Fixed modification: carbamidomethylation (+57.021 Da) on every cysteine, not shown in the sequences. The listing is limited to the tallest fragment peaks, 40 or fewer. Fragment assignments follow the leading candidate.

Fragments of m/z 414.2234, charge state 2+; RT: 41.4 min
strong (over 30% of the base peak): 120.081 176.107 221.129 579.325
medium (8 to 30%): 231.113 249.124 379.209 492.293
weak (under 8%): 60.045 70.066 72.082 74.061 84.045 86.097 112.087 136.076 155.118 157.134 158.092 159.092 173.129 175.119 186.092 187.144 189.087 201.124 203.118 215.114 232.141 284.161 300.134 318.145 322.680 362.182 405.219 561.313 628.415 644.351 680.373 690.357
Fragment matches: 175.119 = y1, 232.141 = y2, 379.209 = y3, 492.293 = y4, 579.325 = y5, 680.373 = y6, 249.124 = b2, 158.092 = y1-NH3, 215.114 = y2-NH3, 362.182 = y3-NH3, 561.313 = y5-H2O, 231.113 = b2-H2O, 318.145 = b3-H2O, 221.129 = a2, 405.219 = p-H2O++, 173.129 = internal SL-CO, 189.087 = internal TS, 201.124 = internal SL, 60.045 = immonium S, 74.061 = immonium T, 86.097 = immonium L/I, 112.087 = immonium R-NH3, 120.081 = immonium F
Shortlist:
  FTSLFGR [confident, 99%]
Formula: C39H58N10O10 | Precursor error: -1.8 ppm | Bond coverage: 6 of 6 | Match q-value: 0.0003 | Protein match: Membrane protein (pilM, P74186) | Protein positions: 5-11 | Taxon: Synechocystis sp.

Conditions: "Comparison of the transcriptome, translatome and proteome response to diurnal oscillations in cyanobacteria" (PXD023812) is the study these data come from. In terms of species, the sample is from Synechocystis sp. PCC 6803 substr. GT-I. The study asks why oscillating transcription under day-night cycles does not translate into oscillating protein levels in cyanobacteria. Synechocystis sp. PCC 6803 was grown in a turbidostat photobioreactor under an artificial sinusoidal day-night light regime and sampled at five diurnal time points in duplicate. The runs are the shotgun proteomics layer of a transcriptome, translatome and proteome comparison. Conditions of this sample: strain: PCC 6803 substrain GT-I; material: cells; medium: BG-11; setting: turbidostat photobioreactor, artificial day-night light regime, 7% CO2. Enzyme: trypsin. The measurements used Q Exactive HF as the mass spectrometer and HCD for fragmentation.